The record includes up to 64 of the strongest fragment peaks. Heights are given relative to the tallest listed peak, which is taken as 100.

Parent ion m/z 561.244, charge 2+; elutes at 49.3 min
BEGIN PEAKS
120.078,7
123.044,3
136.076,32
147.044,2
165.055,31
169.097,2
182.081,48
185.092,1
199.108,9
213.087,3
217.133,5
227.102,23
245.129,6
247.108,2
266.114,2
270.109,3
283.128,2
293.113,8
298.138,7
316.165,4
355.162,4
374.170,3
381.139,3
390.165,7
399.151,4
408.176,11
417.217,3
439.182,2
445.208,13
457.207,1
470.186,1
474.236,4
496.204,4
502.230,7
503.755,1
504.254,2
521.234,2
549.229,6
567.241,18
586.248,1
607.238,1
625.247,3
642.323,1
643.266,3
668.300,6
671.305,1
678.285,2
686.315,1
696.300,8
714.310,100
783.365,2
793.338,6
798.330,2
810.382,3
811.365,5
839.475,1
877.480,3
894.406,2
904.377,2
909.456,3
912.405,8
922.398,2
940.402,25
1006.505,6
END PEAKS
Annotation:
182.081: y1 +Y
408.176: y3 +PE
245.129: b2 +FP
316.165: b3 +A
445.208: b4 +E
502.230: b5 +G
714.310: b7 +PD
811.365: b8 +P
940.402: b9 +E
293.113: y2-H2O
390.165: y3-H2O
696.300: b7-H2O
922.398: b9-H2O
217.133: a2
474.236: a5
686.315: a7
783.365: a8
912.405: a9
169.097: internal PA
185.092: internal PD-CO
199.108: internal PE-CO
213.087: internal PD
227.102: internal PE
270.109: internal GPD
298.138: internal PAE
355.162: internal PAEG
399.151: internal EGPD
439.182: internal PDPE
567.241: internal PAEGPD
136.076: imm. Y
Peptide call: FPAEGPDPEY (confidence 0.98)
Modifications: none
Matched intensity: 75%
Bonds covered: 7 of 9
Organism: Homo sapiens

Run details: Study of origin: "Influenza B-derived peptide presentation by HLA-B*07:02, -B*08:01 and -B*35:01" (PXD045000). The sample under study is from Homo sapiens. Experimental condition: strain: C1R.B*35:01; material: B-lymphoblastoid cells; genotype: transfected with HLA-B*35:01; treatment: uninfected; extract: HLA class I peptides immunopurified with W6/32 antibody; fraction: pool 4. The peptides were analyzed without enzymatic digestion. The spectra were recorded on Q Exactive.